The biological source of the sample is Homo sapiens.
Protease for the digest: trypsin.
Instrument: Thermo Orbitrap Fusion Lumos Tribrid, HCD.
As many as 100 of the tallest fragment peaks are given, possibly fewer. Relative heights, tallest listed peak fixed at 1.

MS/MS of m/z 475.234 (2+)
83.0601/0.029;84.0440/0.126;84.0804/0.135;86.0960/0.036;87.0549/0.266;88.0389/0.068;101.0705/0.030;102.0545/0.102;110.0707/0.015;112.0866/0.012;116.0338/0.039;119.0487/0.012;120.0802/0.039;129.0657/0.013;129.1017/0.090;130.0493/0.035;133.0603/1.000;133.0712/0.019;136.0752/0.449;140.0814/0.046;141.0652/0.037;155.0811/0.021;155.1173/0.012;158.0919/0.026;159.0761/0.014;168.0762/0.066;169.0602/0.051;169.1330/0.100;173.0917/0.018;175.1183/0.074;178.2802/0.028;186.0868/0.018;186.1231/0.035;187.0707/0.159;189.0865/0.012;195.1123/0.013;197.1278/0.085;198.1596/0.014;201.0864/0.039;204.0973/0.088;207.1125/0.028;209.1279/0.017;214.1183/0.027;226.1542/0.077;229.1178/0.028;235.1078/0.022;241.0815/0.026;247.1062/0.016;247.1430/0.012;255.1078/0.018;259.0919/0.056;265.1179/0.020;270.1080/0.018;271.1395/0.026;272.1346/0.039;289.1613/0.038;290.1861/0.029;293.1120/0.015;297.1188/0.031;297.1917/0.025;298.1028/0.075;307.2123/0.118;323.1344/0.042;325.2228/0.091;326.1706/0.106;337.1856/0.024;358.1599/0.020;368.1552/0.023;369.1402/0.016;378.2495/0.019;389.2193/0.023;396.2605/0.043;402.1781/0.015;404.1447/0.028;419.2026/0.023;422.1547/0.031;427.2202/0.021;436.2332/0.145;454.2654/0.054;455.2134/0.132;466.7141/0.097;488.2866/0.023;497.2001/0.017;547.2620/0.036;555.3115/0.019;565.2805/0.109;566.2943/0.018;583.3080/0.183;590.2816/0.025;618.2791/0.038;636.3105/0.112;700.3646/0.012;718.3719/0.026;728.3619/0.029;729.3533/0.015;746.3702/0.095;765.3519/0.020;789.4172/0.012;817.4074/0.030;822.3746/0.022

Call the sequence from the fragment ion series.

The neutral mass is 948.453 Da for the 2+ precursor at m/z 475.234.

b series | from N-terminus | start H+ (1.007):
b2 226.1542: +225.1469 = a gap consistent with K + P
b3 325.2228: +99.0686 = V
b4 454.2654: +129.0426 = E
b5 583.3080: +129.0426 = E
b6 746.3702: +163.0622 = Y
b7 817.4074: +71.0372 = A
Last b ion to MH+ minus water: 114.04 = N

Reading, N- to C-terminus: [gap 225.1469]VEEYAN (unresolved stretches are given as masses).

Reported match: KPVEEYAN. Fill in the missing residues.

Gap 225.1469 -> KP (225.148)
Calculated mass 948.455 Da; observed 948.453 Da.

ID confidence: 99%
Assigned peaks: y1 (133.0603), y2 (204.0973), b2 (226.1542), b3 (325.2228), b4 (454.2654), b5 (583.3080), b6 (746.3702), b7 (817.4074), y1-NH3 (116.0338), y2-H2O (186.0868), y2-NH3 (187.0707), b2-NH3 (209.1279), b3-H2O (307.2123), b6-H2O (728.3619), a2 (198.1596), a5 (555.3115), a6 (718.3719), a7 (789.4172), PV-CO internal (169.1330), PV internal (197.1278), YA-CO internal (207.1125), VE internal (229.1178), YA internal (235.1078), EE-H2O internal (241.0815), EE internal (259.0919), EY-CO internal (265.1179), EY internal (293.1120), PVE internal (326.1706), VEE internal (358.1599), EEY-H2O internal (404.1447), EEY internal (422.1547), PVEE internal (455.2134), PVEEY internal (618.2791), E-H2O immonium (84.0440), K-NH3 immonium (84.0804), N immonium (87.0549), E immonium (102.0545), Y immonium (136.0752)